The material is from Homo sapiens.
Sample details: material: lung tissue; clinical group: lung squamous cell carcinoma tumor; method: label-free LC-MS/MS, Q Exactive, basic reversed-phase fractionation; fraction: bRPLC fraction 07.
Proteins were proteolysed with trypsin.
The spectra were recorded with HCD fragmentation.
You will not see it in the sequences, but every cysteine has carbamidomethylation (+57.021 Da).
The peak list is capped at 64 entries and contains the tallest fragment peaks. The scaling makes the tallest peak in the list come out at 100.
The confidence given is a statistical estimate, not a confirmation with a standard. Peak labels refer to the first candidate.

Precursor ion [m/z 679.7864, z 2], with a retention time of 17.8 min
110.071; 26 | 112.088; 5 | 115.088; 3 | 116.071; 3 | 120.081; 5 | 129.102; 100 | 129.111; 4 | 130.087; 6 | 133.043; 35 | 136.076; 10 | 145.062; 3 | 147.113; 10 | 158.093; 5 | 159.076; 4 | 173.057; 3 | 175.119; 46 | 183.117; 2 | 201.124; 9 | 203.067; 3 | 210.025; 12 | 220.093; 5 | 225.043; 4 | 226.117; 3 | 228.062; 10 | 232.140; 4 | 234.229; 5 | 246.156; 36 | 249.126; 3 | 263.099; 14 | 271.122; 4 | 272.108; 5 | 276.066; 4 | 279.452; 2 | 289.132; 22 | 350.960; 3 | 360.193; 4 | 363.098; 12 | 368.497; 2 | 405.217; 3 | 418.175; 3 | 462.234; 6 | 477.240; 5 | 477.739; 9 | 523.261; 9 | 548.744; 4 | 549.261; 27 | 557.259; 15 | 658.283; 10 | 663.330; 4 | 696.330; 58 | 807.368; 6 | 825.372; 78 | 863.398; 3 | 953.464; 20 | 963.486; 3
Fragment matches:
imm(R-NH3) 112.09
imm(F) 120.08
imm(C(cam)) 133.04
y1-NH3 158.09
y1 175.12
b2-H2O 228.06
y2 246.16
int. DC 276.07
int. CK 289.13
int. CKE 418.18
y4 462.23
y8(2+) 477.24
y9-NH3(2+) 548.74
y5 549.26
y9(2+) 557.26
y6 696.33
y7-H2O 807.37
y7 825.37
y8 953.46
Best match: [+43.0058]-SDCKEFSSEAR
ID confidence: near certain
Competing matches: none
Modified residues: carbamylation on the N-terminus
Elemental formula: C53H83N17O23S
Monoisotopic mass: 1357.5568 Da
Share of listed intensity explained: 56%